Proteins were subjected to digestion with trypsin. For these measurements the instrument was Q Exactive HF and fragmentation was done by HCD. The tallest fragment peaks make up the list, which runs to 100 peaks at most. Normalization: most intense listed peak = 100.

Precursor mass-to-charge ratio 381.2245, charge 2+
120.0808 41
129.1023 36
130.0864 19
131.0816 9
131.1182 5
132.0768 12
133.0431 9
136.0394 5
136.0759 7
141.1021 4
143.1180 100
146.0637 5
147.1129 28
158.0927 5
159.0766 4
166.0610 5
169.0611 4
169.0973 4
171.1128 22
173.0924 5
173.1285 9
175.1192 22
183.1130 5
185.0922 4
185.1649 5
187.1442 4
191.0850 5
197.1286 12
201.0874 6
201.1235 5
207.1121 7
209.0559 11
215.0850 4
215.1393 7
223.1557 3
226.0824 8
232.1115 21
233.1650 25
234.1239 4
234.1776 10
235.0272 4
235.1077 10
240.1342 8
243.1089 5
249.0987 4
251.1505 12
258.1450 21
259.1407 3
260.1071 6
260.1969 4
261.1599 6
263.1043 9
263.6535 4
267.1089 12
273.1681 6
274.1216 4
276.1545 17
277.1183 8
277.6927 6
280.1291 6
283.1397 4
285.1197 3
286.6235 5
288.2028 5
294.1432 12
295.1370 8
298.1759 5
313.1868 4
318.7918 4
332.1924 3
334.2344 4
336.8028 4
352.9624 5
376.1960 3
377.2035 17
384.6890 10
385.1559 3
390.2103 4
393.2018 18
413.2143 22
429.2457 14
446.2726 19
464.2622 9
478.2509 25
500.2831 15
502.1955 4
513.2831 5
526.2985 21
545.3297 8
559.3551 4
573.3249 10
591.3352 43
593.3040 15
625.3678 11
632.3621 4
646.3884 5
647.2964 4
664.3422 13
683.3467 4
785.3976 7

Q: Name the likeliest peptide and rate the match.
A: GILTTEK
Certainty: 99%

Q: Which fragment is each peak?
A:
mz,ion
129.1023,y1-H2O
130.0864,y1-NH3
143.1180,a2
147.1129,y1
171.1128,b2
258.1450,y2-H2O
276.1545,y2
377.2035,y3
478.2509,y4
573.3249,y5-H2O
591.3352,y5

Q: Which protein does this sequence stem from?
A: Golgi phosphoprotein 3-like (GOLPH3L, Q9H4A5), residues 171 to 177.

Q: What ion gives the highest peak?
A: At m/z 143.1180 the ion is a2, which denotes the first 2 residues (GI), charge 1+, minus CO.

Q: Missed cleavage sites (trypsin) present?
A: Missed sites: 0.

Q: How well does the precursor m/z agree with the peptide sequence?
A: Expected m/z 381.2238; deviation +1.8 ppm.